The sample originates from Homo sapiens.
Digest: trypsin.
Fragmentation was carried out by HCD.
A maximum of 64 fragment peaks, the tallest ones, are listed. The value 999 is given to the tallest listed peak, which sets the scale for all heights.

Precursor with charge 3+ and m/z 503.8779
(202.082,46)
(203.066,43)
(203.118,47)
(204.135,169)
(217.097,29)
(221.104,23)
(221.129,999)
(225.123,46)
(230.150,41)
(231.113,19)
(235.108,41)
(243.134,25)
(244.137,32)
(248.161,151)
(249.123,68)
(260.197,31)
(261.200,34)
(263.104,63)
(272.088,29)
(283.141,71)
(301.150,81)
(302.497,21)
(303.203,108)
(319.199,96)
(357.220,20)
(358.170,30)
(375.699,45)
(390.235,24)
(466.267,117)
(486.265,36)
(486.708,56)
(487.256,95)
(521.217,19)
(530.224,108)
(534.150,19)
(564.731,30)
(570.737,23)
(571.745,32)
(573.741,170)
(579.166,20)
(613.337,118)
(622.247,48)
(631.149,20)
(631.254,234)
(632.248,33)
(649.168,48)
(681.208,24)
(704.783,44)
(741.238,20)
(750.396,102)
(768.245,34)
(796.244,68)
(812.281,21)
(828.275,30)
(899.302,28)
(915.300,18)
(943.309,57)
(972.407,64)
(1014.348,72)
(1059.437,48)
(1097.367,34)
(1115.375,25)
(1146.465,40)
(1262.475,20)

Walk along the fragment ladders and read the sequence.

Precursor m/z = 503.8779, charge = 3+, neutral mass = 1508.612 Da.

y ladder as read from the C-terminus, with water plus a proton (19.018) as the base:
y2 248.161: +229.143 = a gap (could be K + T, in either order)
y3 319.199: +71.038 = A
y4 466.267: +147.068 = F
y5 613.337: +147.070 = F
y6 750.396: +137.059 = H
y7 972.407: +222.011 = C(+119.00)
y8 1059.437: +87.030 = S
y9 1146.465: +87.028 = S
End of the y ladder to MH+: 363.15 = residues left unassigned

Series: b; read from: N-terminus; start: a proton (1.007):
b2 249.123: +248.116 = a gap (could be F + T, in either order)
b 1262.475: +1013.352 = residues left unassigned
Step from the final b ion to the whole peptide (MH+ - H2O): 229.13 = a gap (could be K + T, in either order)

Joining the ladders at b 249.123 and y 1146.465: 115.04 = D

Sequence with mass gaps: <248.116>DSSC[Cysteinyl]HFFA<229.143>.

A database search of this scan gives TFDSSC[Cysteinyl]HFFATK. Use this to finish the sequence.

248.116: TF, 248.116 by calculation
229.143: TK, 229.143 by calculation
The whole peptide comes to 1508.606 Da, against 1508.612 measured.

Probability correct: 0.90
Fragment matches: 203.066 is int DS | 221.129 is a2 | 225.123 is y4-NH3 2+ | 230.150 is y2-H2O | 231.113 is b2-H2O | 235.108 is int FD-CO | 248.161 is y2 | 249.123 is b2 | 263.104 is int FD | 319.199 is y3 | 375.699 is y6 2+ | 466.267 is y4 | 486.708 is y7 2+ | 521.217 is y8-H2O 2+ | 530.224 is y8 2+ | 564.731 is y9-H2O 2+ | 573.741 is y9 2+ | 613.337 is y5 | 622.247 is y10-H2O 2+ | 631.254 is y10 2+ | 704.783 is y11 2+ | 750.396 is y6 | 972.407 is y7 | 1059.437 is y8 | 1146.465 is y9 | 1262.475 is b10